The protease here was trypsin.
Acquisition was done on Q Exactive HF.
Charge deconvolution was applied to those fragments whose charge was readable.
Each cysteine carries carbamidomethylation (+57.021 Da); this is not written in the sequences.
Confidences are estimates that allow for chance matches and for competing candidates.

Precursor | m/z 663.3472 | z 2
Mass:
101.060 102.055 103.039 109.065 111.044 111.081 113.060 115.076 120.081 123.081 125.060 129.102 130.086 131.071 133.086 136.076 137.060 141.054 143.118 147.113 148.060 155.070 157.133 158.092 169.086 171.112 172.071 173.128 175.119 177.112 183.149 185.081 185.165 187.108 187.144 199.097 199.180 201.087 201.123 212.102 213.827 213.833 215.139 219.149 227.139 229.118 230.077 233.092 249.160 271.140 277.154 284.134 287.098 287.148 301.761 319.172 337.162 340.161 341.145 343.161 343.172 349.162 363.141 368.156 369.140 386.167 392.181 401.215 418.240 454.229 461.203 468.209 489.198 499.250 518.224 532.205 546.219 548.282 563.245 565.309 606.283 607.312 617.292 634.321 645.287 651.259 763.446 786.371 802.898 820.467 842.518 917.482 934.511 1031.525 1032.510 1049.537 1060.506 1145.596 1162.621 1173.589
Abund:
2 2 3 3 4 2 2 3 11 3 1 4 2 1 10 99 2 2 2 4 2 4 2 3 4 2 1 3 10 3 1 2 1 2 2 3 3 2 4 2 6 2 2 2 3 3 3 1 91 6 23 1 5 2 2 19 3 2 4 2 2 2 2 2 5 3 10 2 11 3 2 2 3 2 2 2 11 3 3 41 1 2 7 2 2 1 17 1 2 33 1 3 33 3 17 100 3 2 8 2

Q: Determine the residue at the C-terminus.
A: R (arginine).

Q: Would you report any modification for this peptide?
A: No modifications to list.

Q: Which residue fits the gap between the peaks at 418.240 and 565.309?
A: The residue mass of phenylalanine (F) is 147.068, which matches the gap of 147.069.

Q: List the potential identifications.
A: YLDNGVVFVGSR
How sure: near certain, 99%
Next best: none in contention

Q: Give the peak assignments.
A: 120.081: immonium F, 136.076: immonium Y, 158.092: y1-17, 172.071: int. NG, 175.119: y1, 201.123: int. LD-28, 229.118: int. LD, 230.077: int. DN, 249.160: a2, 271.140: int. NGV, 277.154: b2, 287.098: int. DNG, 319.172: y3, 343.161: int. LDN, 386.167: int. DNGV, 392.181: b3, 401.215: y4-17, 418.240: y4, 489.198: b4-17, 546.219: b5-17, 548.282: y5-17, 563.245: b5, 565.309: y5, 645.287: b6-17, 763.446: y7, 820.467: y8, 917.482: y9-17, 934.511: y9, 1031.525: y10-18, 1032.510: y10-17, 1049.537: y10, 1145.596: y11-17, 1162.621: y11

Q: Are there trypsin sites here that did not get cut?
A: No missed sites.